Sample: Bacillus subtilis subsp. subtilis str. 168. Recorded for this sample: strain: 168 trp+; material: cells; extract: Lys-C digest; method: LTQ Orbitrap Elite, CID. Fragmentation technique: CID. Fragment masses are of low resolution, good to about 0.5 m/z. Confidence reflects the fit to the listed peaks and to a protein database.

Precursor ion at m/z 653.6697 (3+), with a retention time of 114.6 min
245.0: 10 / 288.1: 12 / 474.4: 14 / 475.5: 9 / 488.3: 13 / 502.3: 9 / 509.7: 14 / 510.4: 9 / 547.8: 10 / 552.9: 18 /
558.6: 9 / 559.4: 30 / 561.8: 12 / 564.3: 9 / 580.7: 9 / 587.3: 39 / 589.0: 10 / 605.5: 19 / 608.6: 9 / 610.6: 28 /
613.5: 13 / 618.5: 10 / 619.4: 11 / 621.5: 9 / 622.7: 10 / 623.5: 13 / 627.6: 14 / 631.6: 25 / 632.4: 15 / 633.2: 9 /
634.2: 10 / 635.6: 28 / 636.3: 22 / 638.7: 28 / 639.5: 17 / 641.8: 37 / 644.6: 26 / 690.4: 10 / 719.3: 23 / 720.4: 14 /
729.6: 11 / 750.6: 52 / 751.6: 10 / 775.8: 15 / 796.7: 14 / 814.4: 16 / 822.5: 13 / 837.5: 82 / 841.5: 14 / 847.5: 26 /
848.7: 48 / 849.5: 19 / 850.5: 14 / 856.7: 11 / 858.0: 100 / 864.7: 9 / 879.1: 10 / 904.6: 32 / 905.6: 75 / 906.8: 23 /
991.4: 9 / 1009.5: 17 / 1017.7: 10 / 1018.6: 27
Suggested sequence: DESAVKYESLSYLDVLK (firm)
Modifications: none
Formula: C88H139N19O31
Theoretical neutral mass: 1957.9884 Da
Bond coverage: 7 of 16
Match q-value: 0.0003
Measured neutral mass: 1957.987 Da
Stretches of unproven order: D1-E2, S3-V5, K6-S9, D14-K17
Assigned peaks: 858.0 y15^2, 837.5 y7, 750.6 y6, 587.3 y5, 605.5 b11^2, 1009.5 b9, 474.4 y4, 561.8 b10^2, 729.6 y12^2, 751.6 y6 M+1, 245.0 b2, 502.3 b5